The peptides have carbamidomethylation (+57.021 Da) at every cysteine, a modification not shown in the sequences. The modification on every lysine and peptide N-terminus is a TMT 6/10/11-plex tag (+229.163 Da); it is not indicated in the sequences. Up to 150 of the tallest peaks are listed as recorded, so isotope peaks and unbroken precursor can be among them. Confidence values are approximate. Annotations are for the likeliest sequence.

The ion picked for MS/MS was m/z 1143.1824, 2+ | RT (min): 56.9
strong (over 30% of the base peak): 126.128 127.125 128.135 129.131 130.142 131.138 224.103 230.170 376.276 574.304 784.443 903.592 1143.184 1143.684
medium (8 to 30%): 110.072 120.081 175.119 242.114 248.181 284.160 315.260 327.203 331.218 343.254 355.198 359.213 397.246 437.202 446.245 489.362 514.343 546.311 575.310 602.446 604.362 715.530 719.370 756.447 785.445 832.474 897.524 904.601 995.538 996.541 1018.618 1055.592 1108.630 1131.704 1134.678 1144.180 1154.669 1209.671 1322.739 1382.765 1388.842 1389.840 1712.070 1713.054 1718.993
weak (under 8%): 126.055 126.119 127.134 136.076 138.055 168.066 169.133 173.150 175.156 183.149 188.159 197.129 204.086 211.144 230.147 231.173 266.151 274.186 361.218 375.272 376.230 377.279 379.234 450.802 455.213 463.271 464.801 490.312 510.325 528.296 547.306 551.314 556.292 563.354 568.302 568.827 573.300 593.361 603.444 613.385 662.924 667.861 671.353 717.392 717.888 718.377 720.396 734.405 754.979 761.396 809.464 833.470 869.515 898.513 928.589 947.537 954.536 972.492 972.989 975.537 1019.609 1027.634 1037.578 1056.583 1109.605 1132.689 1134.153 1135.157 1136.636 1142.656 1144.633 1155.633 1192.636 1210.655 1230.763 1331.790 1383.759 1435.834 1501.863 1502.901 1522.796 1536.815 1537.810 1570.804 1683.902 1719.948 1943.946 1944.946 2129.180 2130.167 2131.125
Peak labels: y_1+ +K 376.276, y_2+ +L 489.362, y_3+ +L 602.446, y_4+ +L 715.530, y_6+ +GM 903.592, y_7+ +D 1018.618, y_8+ +I 1131.704, y_9+ +V 1230.763, y_11+ +GT 1388.842, y_14+ +PLL 1712.070, b_1+ +E 359.213, b_2+ +S 446.245, b_3+ +Q 574.304, b_4+ +P 671.353, b_5+ +L 784.443, b_6+ +L 897.524, b_7+ +G 954.536, b_8+ +T 1055.592, b_9+ +V 1154.669, b_11+ +ID 1382.765, b_14+ +GML 1683.902, b_3-H2O+ 556.292, b_8-H2O+ 1037.578, a_1+ 331.218, a_3+ 546.311, a_5+ 756.447, precursor-NH3++ 1134.678, precursor++ 1143.184, tag ion 230.170, tag reporter 126.119, tag reporter 126.128, tag reporter 127.125, tag reporter 127.134, tag reporter 128.135, tag reporter 129.131, tag reporter 130.142, tag reporter 131.138, tag ion 13C 231.173, y_1+ 13C 377.279, b_3+ 13C 575.310, b_5+ 13C 785.445, y_6+ 13C 904.601, precursor++ 13C 1143.684, precursor++ 13C2 1144.180, b_11+ 13C 1383.759, y_11+ 13C 1389.840
Proposed sequence: ESQPLLGTVIDGMLLLK, 99%
PTMs: only the fixed ones
Monoisotopic mass: 2284.3482 Da
Mass error: +0.9 ppm
Matched intensity: 60%
Bond coverage: 15 of 16
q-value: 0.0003
Protein match: Liver carboxylesterase 1 (CES1, P23141)
Protein's organism: Homo sapiens
Observed mass: 2284.350 Da

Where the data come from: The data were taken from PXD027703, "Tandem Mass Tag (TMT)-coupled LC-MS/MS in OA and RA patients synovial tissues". The biological material was derived from Homo sapiens. Cleaved with trypsin. Mass spectrometer Q Exactive, fragmentation HCD.